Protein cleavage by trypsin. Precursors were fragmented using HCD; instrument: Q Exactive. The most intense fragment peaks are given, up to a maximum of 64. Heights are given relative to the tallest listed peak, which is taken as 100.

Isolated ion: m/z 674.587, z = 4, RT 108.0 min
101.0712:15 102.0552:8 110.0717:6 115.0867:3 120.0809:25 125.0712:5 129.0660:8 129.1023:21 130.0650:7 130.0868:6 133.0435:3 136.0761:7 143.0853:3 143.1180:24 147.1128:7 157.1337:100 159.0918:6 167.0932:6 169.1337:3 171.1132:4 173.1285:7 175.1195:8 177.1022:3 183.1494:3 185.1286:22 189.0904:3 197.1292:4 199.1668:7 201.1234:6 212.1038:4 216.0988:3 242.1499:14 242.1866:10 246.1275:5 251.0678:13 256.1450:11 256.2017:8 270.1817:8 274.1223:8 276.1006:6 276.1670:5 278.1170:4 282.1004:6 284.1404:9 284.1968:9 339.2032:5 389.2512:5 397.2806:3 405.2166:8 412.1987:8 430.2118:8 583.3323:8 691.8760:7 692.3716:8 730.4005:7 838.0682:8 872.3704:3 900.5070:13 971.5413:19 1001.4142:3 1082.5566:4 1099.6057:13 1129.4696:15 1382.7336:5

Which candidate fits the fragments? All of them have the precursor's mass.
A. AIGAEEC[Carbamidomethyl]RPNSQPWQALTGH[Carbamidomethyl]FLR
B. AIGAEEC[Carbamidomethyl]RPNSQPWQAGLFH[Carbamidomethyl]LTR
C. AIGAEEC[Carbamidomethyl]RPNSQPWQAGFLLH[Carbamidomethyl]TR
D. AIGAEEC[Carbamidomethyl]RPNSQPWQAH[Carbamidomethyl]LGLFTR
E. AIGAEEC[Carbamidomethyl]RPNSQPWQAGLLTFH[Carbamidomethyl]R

Pick B, AIGAEEC[Carbamidomethyl]RPNSQPWQAGLFH[Carbamidomethyl]LTR.

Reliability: 90%
Peak identities: [(101.0712, "imm. Q"), (102.0552, "imm. E"), (110.0717, "imm. H"), (120.0809, "imm. F"), (129.0660, "GA internal"), (133.0435, "imm. C(cam)"), (143.1180, "IG-CO internal"), (157.1337, "a2"), (159.0918, "imm. W"), (171.1132, "IG internal"), (175.1195, "y1"), (185.1286, "b2"), (212.1038, "PN internal"), (216.0988, "SQ internal"), (242.1499, "b3"), (256.1450, "PW-CO internal"), (276.1670, "y2"), (284.1404, "PW internal"), (389.2512, "y3"), (412.1987, "QPW internal"), (583.3323, "y4"), (691.8760, "y11 2+"), (692.3716, "y11 2+ isotope"), (730.4005, "y5"), (900.5070, "y7"), (971.5413, "y8"), (1099.6057, "y9"), (1382.7336, "y11")]